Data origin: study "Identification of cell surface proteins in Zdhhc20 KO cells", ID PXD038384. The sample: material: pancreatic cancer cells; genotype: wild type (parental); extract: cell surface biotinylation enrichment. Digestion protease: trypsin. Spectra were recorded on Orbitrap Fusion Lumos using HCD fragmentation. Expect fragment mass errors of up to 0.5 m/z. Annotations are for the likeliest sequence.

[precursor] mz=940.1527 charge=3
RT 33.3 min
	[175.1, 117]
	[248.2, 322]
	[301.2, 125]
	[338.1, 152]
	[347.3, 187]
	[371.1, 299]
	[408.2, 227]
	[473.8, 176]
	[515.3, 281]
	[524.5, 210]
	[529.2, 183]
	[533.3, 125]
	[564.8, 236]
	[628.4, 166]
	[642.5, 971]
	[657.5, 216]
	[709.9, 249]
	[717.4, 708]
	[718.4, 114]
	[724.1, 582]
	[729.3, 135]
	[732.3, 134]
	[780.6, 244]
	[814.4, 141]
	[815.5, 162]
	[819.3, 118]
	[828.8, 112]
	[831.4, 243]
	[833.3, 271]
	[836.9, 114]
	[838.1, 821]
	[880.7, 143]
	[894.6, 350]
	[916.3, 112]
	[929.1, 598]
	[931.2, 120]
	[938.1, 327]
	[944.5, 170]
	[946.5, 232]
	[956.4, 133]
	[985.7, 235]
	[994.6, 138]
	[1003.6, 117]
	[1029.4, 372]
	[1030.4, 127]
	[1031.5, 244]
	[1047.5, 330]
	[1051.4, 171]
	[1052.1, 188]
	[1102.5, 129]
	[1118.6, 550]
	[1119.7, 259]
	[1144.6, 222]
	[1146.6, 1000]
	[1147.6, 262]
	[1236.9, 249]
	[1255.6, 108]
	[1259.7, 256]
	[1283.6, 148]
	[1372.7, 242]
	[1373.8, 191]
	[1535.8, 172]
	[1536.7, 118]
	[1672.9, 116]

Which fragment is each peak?
y2 (248.2), y3 (347.3), y5 (533.3), y7 (717.4), y8 (831.4), y9 (944.5), y10 (1031.5), y11 (1144.6), y12 (1259.7), y13 (1372.7), y14 (1535.8), y15 (1672.9), y15^2+ (836.9), b7 (732.3), b8 (833.3), b9 (946.5), b9^2+ (473.8), b10 (1047.5), b10^2+ (524.5), b11 (1146.6), b12 (1283.6), b12^2+ (642.5), b13^2+ (724.1), b14^2+ (780.6), b15^2+ (838.1), b16^2+ (894.6), b17^2+ (938.1), b18^2+ (994.6), b19^2+ (1051.4), b23^2+ (1236.9), y8-17 (814.4), b8-18 (815.5), b17-18^2+ (929.1), b18-18^2+ (985.7), a11 (1118.6), a12 (1255.6), y7 13C (718.4), b11 13C (1147.6), y13 13C (1373.8), y14 13C (1536.7)

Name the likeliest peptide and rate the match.
#1 RNMAASTTITVHYLDLSLNPSGEVTK (99%)

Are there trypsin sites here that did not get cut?
Missed after R1; count 1.

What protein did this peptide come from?
CD166 antigen (Alcam, Q61490), residues 319 to 344.

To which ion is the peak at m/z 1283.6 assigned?
For m/z 1283.6, the assignment is b12: the first 12 residues (RNMAASTTITVH), charge 1+.